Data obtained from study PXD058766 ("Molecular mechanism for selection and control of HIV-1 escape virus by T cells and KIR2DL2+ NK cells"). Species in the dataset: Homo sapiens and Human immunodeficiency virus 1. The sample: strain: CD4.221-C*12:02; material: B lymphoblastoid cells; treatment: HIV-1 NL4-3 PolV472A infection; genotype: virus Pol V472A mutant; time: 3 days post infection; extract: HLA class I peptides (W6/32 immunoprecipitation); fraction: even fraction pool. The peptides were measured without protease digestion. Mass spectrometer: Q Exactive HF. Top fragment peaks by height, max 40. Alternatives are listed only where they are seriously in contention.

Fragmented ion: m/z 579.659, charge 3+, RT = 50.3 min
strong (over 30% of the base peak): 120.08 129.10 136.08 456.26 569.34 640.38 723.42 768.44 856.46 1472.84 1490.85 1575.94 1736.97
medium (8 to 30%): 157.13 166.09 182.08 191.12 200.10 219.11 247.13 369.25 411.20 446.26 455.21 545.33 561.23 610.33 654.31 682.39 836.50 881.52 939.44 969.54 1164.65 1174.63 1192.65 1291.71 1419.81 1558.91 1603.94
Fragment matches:
247.13	y(2)
446.26	y(4)
545.33	y(5)
682.39	y(6)
856.46	y(8)
969.54	y(9)
456.26	b(4)
569.34	b(5)
640.38	b(6)
768.44	b(7)
881.52	b(8)
1192.65	b(11)
1291.71	b(12)
1419.81	b(13)
1490.85	b(14)
1603.94	b(15)
1174.63	b(11)-H2O
1472.84	b(14)-H2O
1164.65	a(11)
1575.94	a(15)
1736.97	precursor
200.10	int AQ
411.20	int SSHV
Best hit: REAVIAQISSHVKAID
Probability: 99%
Modifications: none; Elemental formula: C75H129N23O24; Explained intensity: 68%; Protein match: Disintegrin and metalloproteinase domain-containing protein 10 (ADAM10, O14672); Residues whose order the peaks leave open: R1-V4